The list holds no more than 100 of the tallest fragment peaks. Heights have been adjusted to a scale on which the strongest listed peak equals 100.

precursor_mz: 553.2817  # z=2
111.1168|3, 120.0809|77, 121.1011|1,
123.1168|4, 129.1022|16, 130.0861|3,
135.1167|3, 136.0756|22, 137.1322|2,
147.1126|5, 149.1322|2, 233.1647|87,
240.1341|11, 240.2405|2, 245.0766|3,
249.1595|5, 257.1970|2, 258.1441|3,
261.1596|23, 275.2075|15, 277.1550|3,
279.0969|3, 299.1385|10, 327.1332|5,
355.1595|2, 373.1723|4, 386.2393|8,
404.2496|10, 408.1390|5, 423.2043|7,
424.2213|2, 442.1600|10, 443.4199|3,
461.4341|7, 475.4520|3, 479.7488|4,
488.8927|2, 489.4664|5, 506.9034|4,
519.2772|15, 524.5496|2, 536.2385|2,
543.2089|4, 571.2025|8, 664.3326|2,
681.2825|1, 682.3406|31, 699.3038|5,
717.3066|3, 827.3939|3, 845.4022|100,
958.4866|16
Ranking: {"FLYYDEKK": "99%"}
Molecular formula: C54H76N10O15; Precursor mass error: -0.3 ppm; Matched intensity: 90%; Source protein: Hypoxia-inducible factor 1-alpha inhibitor (HIF1AN, Q9NWT6); Residues: 100-107; Protein's organism: Homo sapiens; Order taken from the database: none
Assigned peaks:
mz,ion
120.08,imm. F
129.10,y1-18
130.09,y1-17
136.08,imm. Y
147.11,y1
233.16,a2
240.13,int. EK-18
245.08,int. DE
249.16,int. LY-28
257.20,y2-18
258.14,int. EK
261.16,b2
275.21,y2
277.16,int. LY
279.10,int. YD
299.14,int. YY-28
327.13,int. YY
355.16,int. DEK-18
373.17,int. DEK
386.24,y3-18
404.25,y3
408.14,int. YDE
423.20,y6^2+
424.22,b3
442.16,int. YYD
479.75,y7^2+
519.28,y4
536.24,int. YDEK
571.20,int. YYDE
664.33,y5-18
682.34,y5
827.39,y6-18
845.40,y6
958.49,y7

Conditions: Organism: Homo sapiens. For digestion, trypsin was used. The method of fragmentation was HCD.